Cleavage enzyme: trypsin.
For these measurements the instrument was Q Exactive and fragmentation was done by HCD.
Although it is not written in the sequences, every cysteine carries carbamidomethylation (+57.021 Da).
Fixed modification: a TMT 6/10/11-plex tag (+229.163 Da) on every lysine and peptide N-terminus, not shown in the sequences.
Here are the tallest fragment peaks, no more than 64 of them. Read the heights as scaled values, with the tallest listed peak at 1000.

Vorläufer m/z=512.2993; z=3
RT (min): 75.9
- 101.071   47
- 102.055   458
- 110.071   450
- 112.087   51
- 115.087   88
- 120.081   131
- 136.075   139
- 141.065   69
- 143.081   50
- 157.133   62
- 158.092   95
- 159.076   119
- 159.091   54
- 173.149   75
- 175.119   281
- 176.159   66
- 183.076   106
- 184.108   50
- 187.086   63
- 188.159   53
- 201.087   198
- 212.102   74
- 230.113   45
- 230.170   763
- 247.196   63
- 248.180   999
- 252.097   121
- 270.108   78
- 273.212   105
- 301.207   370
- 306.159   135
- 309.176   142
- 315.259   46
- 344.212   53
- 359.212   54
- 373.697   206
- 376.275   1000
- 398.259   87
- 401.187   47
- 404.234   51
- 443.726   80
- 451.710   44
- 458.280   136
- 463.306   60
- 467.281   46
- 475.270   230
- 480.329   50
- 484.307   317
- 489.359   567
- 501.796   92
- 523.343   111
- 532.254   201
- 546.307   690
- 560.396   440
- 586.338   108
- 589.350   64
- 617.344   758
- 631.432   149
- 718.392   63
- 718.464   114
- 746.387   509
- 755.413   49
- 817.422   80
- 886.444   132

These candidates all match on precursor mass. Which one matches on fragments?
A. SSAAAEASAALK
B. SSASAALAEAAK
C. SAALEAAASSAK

A = SSAAAEASAALK. For the b and y ions, the match counts are 11 for A, 3 for B and 1 for C.

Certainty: secure
Annotated peaks:
mz,ion
102.055,imm(E)
212.102,internal SAA-H2O
230.113,internal SAA
230.170,cleaved tag
376.275,y1
404.234,b2
475.270,b3
489.359,y2
546.307,b4
560.396,y3
589.350,a5
617.344,b5
631.432,y4
718.392,a6
718.464,y5
746.387,b6
817.422,b7
886.444,b8-H2O